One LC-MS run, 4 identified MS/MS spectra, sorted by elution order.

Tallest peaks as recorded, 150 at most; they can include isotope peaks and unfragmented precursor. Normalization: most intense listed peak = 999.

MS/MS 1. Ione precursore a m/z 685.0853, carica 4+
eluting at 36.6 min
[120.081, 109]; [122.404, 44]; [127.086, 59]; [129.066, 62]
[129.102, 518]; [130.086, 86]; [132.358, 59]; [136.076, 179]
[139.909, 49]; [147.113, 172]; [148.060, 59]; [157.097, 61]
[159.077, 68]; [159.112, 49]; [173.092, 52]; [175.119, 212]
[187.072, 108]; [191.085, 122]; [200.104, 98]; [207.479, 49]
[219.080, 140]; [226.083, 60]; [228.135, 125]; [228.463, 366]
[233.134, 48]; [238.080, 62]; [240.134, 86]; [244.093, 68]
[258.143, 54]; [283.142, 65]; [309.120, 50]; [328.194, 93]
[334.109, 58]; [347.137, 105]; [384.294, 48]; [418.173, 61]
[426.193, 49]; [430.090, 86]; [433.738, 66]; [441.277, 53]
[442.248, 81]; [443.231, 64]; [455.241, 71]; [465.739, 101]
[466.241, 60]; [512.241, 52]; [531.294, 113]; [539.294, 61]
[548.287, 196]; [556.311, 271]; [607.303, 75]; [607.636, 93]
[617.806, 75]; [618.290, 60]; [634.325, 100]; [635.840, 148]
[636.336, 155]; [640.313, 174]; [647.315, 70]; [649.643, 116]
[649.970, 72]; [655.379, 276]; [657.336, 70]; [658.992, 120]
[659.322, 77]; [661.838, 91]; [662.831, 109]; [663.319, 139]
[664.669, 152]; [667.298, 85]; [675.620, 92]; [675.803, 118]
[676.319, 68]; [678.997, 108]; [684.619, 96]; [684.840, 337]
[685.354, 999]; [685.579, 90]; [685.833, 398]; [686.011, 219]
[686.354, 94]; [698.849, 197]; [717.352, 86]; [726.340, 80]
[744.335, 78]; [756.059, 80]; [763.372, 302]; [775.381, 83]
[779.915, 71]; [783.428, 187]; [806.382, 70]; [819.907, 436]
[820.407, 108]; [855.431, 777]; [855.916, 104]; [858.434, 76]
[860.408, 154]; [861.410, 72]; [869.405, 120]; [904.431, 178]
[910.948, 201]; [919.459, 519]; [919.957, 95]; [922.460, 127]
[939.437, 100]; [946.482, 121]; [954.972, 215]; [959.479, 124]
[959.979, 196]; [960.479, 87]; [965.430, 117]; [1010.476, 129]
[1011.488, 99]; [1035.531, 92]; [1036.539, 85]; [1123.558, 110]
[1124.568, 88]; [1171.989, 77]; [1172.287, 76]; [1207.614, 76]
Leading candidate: KENALVQM[Oxidation]ADGNQAQLAM[Oxidation]SHLNGHK (confidence 99%)
Monoisotopic mass: 2736.3072 Da
Matched intensity: 29%
Bonds covered: 12 of 24
Ion assignments: 129.102 is y1-H2O | 130.086 is y1-NH3 | 147.113 is y1 | 240.134 is b2-H2O | 244.093 is internal-ADG | 258.143 is b2 | 328.194 is b6++ | 334.109 is internal-M[Oxidation]AD | 347.137 is internal-QM[Oxidation]A | 426.193 is b4-NH3 | 443.231 is b4 | 455.241 is y4 | 465.739 is b8++ | 466.241 is b8++ isotope | 539.294 is b5-NH3 | 556.311 is b5 | 617.806 is y11-NH3++ | 655.379 is b6 | 661.838 is y12++ | 717.352 is y13-NH3++ | 775.381 is y7-NH3 | 783.428 is b7 | 855.431 is b16-H2O++ | 855.916 is b16-NH3++ | 860.408 is y16-NH3++ | 904.431 is y17++ | 939.437 is y8 | 946.482 is y9-CH4SO | 1010.476 is y9 | 1011.488 is y9 isotope | 1123.558 is y10 | 1124.568 is y10 isotope

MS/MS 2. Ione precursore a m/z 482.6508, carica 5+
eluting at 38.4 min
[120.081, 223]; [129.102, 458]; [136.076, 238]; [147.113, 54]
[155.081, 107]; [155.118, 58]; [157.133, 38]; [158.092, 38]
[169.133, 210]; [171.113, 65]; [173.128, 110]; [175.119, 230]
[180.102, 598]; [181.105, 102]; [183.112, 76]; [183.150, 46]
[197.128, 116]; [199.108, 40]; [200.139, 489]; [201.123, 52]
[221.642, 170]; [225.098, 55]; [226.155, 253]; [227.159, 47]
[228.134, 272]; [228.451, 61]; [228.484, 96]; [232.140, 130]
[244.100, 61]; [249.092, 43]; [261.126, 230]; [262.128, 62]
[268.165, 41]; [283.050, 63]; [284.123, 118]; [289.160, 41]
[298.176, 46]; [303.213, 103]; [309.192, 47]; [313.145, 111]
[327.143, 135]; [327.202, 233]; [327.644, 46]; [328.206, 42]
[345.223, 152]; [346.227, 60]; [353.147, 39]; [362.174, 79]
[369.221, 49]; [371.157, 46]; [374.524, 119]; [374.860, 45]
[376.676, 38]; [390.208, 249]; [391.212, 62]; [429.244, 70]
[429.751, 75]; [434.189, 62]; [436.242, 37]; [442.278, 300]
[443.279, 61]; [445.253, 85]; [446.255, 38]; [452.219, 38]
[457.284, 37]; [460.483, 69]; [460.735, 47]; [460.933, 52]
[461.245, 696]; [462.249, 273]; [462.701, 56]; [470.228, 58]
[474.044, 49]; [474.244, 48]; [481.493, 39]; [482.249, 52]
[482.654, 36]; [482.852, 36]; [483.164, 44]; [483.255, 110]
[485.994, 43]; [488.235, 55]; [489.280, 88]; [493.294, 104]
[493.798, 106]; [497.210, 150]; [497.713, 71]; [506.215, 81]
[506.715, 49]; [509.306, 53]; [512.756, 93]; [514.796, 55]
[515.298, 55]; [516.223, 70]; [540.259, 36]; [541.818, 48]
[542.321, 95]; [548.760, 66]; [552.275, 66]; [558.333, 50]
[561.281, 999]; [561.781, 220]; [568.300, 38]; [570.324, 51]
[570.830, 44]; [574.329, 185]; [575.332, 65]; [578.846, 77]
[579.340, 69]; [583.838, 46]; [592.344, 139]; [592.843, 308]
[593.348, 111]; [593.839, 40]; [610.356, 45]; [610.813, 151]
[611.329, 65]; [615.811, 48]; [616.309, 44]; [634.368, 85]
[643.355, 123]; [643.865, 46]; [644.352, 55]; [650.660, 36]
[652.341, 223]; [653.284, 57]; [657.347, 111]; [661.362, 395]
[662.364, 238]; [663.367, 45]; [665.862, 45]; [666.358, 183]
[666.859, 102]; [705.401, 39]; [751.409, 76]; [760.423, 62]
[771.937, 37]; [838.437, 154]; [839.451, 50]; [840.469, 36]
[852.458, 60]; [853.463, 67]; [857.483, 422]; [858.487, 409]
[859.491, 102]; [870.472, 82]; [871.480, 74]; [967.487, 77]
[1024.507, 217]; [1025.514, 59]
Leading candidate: HSQYHVDGSLEKDRTLTPLGR (confidence 99%)
Monoisotopic mass: 2408.2197 Da
Matched intensity: 19%
Bonds covered: 15 of 20
Ion assignments: 136.076 is imm Y | 158.092 is y1-NH3 | 175.119 is y1 | 221.642 is y4++ | 225.098 is b2 | 232.140 is y2 | 327.143 is b5++ | 327.644 is b5++ isotope | 345.223 is y3 | 346.227 is y3 isotope | 376.676 is b6++ | 429.244 is y11+++ | 434.189 is b7++ | 442.278 is y4 | 443.279 is y4 isotope | 457.284 is y8++ | 462.701 is b8++ | 482.654 is parent^5 | 482.852 is parent^5 isotope | 497.210 is b9-H2O++ | 497.713 is b9-H2O++ isotope | 506.215 is b9++ | 506.715 is b9++ isotope | 514.796 is y9++ | 515.298 is y9++ isotope | 516.223 is b4 | 570.324 is y10-NH3++ | 570.830 is y10-NH3++ isotope | 578.846 is y10++ | 634.368 is y11-H2O++ | 643.355 is y11++ | 653.284 is b5 | 771.937 is y14++ | 870.472 is y16-NH3++ | 1024.507 is b18-NH3++
Likely co-fragmented peptide: LM[Oxidation]TPKPVSIATNR (3+), giving 261.126 is b2 | 289.160 is y2 | 362.174 is b3 | 390.208 is y3 | 461.245 is y4 | 574.329 is y5 | 661.362 is y6 | 857.483 is y8

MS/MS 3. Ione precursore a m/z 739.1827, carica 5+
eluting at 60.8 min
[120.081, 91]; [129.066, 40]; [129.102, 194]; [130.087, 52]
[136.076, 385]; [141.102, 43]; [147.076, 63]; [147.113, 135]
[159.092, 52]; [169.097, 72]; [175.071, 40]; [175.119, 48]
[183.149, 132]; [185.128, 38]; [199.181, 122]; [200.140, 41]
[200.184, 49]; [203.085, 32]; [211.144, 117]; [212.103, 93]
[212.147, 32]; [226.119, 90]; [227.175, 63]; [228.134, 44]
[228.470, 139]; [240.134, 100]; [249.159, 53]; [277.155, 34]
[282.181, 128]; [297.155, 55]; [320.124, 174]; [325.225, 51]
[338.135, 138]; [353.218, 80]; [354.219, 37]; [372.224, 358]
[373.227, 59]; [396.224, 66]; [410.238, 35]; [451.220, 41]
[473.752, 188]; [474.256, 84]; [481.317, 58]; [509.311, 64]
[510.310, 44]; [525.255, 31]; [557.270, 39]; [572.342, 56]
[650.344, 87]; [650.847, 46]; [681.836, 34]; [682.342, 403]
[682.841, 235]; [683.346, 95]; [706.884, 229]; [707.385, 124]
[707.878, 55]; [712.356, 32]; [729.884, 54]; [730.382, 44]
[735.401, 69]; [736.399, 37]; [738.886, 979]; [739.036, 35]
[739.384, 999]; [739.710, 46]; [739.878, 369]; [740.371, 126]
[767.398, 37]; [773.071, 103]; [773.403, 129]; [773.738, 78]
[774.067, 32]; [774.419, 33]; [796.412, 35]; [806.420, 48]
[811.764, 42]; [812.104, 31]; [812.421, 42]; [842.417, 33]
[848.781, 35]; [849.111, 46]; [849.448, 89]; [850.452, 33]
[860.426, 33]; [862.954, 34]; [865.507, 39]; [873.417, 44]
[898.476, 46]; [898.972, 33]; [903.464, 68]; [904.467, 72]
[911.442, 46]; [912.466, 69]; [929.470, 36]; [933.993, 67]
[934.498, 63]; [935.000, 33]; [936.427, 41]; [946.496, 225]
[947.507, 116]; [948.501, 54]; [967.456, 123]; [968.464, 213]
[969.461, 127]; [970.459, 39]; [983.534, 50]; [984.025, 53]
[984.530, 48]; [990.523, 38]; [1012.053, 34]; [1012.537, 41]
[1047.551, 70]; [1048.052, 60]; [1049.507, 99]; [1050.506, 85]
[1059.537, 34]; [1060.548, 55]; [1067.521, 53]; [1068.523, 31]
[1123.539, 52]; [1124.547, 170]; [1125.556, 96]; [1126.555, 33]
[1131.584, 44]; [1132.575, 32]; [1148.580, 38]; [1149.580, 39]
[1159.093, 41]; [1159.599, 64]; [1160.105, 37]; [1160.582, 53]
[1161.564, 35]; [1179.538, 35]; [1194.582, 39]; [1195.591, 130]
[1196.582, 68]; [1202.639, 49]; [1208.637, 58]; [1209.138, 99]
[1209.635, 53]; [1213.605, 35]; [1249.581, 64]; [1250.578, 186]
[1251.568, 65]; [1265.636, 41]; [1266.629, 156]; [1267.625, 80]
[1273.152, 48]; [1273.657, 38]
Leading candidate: SSYIAASTAKPPKEILKEADTDVQVCPNYSIPQK (confidence 90%)
Monoisotopic mass: 3690.8815 Da
Matched intensity: 29%
Bonds covered: 14 of 33
Ion assignments: 129.102 is y1-H2O | 130.087 is y1-NH3 | 136.076 is imm Y | 147.076 is a2 | 147.113 is y1 | 175.071 is b2 | 320.124 is b3-H2O | 338.135 is b3 | 372.224 is y3 | 373.227 is y3 isotope | 451.220 is b4 | 473.752 is y8++ | 474.256 is y8++ isotope | 525.255 is y9++ | 572.342 is y5 | 735.401 is y6 | 736.399 is y6 isotope | 773.071 is b22+++ | 773.403 is b22+++ isotope | 773.738 is b22+++ 2nd isotope | 774.067 is b22+++ 3rd isotope | 848.781 is b24+++ | 849.111 is b24+++ isotope | 849.448 is y7 | 850.452 is y7 isotope | 929.470 is y8-NH3 | 946.496 is y8 | 947.507 is y8 isotope | 1049.507 is y9 | 1050.506 is y9 isotope | 1059.537 is b11-H2O | 1060.548 is b11-NH3 | 1148.580 is y10 | 1149.580 is y10 isotope | 1159.093 is b22++ | 1159.599 is b22++ isotope | 1160.105 is b22++ 2nd isotope | 1195.591 is y21++ | 1208.637 is b23++ | 1209.138 is b23++ isotope | 1209.635 is b23++ 2nd isotope

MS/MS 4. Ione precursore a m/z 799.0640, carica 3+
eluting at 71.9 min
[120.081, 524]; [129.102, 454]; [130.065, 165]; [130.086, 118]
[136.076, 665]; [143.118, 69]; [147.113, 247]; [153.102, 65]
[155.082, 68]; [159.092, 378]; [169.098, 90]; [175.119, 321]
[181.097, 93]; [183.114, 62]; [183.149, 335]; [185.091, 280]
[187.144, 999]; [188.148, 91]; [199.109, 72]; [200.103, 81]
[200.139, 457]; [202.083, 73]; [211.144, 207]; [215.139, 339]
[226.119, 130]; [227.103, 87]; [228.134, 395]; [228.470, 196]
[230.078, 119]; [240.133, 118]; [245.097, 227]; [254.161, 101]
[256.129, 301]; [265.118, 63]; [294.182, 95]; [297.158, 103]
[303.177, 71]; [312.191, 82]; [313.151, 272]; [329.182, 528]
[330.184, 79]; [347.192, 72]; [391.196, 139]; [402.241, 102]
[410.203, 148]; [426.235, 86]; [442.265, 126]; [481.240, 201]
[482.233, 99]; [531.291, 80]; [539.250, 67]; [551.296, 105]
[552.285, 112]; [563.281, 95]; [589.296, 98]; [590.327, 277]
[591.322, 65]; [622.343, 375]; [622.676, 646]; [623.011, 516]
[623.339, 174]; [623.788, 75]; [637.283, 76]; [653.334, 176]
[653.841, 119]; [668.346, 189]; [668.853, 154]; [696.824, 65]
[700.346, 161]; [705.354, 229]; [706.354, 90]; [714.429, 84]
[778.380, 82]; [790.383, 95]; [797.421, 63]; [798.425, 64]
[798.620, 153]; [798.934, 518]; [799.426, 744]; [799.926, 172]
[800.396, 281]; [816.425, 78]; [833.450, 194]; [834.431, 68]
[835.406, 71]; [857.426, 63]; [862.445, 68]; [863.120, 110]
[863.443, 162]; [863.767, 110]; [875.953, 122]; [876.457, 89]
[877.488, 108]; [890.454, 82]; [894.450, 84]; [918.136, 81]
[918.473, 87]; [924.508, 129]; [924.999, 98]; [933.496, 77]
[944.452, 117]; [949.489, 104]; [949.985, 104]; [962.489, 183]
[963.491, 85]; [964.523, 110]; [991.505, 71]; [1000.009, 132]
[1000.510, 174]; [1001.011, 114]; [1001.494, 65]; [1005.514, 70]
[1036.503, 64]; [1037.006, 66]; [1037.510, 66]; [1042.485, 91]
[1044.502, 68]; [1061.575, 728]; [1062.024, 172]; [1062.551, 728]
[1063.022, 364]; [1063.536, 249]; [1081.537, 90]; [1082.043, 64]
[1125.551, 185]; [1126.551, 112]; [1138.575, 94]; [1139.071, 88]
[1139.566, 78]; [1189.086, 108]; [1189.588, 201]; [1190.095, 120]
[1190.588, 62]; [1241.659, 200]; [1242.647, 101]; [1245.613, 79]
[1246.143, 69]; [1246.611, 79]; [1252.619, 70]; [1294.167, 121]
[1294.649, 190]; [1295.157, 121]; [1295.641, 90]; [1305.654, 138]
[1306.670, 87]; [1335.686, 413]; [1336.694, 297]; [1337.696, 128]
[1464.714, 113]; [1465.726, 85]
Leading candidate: [Acetyl]-AAAGPAAGPTGPEPM[Oxidation]PSYAQLVQR (confidence 99%)
Monoisotopic mass: 2394.1638 Da
Matched intensity: 20%
Bonds covered: 13 of 23
Ion assignments: 136.076 is imm Y | 175.119 is y1 | 185.091 is b2 | 200.103 is internal-AAG | 226.119 is internal-AGP | 228.134 is a3 | 240.133 is internal-PAA | 256.129 is b3 | 297.158 is internal-AAGP | 303.177 is y2 | 313.151 is b4 | 402.241 is y3 | 410.203 is b5 | 481.240 is b6 | 531.291 is y9++ | 653.334 is y11++ | 653.841 is y11++ isotope | 714.429 is y6 | 877.488 is y7 | 964.523 is y8 | 1061.575 is y9 | 1062.024 is y21-NH3++ | 1241.659 is y11-CH4SO | 1305.654 is y11
Likely co-fragmented peptide: TINLYPLTNYTFGTKEPLYEKDSSVAAR (4+), giving 215.139 is b2 | 329.182 is b3 | 442.265 is b4 | 590.327 is y6 | 705.354 is y7 | 833.450 is y8 | 962.489 is y9 | 1125.551 is y10 | 1335.686 is y12

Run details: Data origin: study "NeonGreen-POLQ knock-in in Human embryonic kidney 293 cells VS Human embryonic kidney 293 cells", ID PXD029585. The analysed material came from Homo sapiens. Nuclear extracts (5 mg) immunoprecipitated with mNeonGreen-Trap magnetic agarose beads, on-bead trypsin/LysC digestion, C18 StageTip desalting; label-free nanoLC-MS/MS on Orbitrap Exploris 480. Conditions of this sample: strain: HEK-293T; material: nuclear extract; extract: mNeonGreen-Trap immunoprecipitation. The sample was digested using trypsin. MS instrument: Orbitrap Exploris 480 | fragmentation: HCD.